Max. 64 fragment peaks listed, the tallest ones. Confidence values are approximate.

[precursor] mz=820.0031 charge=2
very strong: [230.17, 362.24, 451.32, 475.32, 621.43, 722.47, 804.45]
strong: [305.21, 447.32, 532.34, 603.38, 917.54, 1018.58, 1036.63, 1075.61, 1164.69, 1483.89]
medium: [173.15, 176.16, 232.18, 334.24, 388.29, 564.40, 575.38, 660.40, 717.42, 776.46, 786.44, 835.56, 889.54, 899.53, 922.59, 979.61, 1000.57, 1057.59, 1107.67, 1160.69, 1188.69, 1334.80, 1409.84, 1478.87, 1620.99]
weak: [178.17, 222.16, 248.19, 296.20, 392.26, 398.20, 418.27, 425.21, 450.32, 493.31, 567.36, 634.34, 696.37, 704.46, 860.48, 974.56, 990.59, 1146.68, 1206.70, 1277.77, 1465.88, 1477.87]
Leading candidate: [TMTpro]-GIGAGGSITGLK[TMTpro]
Est. probability: 0.99
PTMs: a TMTpro tag on the N-terminus and a TMTpro tag on K12
Elemental formula: C60[13C]14H129N15[15N]4O21
Explained intensity: 78%
Cleavages seen: 11 of 11
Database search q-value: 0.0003
From protein: DNA damage-binding protein 2 (DDB2, Q92466)
Location: 152-163
Taxon: Homo sapiens
Precursor neutral mass: 1637.992 Da
Order taken from the database: none
Peak assignments:
mz,ion
305.21,intact tag
334.24,a1+
362.24,b1+
447.32,a2+
451.32,y1+
475.32,b2+
532.34,b3+
564.40,y2+
575.38,a4+
603.38,b4+
621.43,y3+
660.40,b5+
704.46,y4-H2O+
717.42,b6+
722.47,y4+
776.46,a7+
786.44,b7-H2O+
804.45,b7+
835.56,y5+
889.54,a8+
899.53,b8-H2O+
917.54,b8+
922.59,y6+
979.61,y7+
990.59,a9+
1000.57,b9-H2O+
1018.58,b9+
1036.63,y8+
1057.59,b10-H2O+
1075.61,b10+
1107.67,y9+
1146.68,y10-H2O+
1160.69,a11+
1164.69,y10+
1188.69,b11+
1277.77,y11+

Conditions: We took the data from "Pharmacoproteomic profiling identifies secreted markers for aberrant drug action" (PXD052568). The sample was taken from Homo sapiens. Secretome or cell samples prepared by SP3 with trypsin/LysC digestion, TMT or TMTpro labelling, and high-pH reversed-phase fractionation. Nano-LC C18 (50 cm) separation, data-dependent HCD on Q Exactive or Orbitrap Fusion Lumos. Conditions of this sample: strain: HepaRG. The protein sample was treated with trypsin for digestion.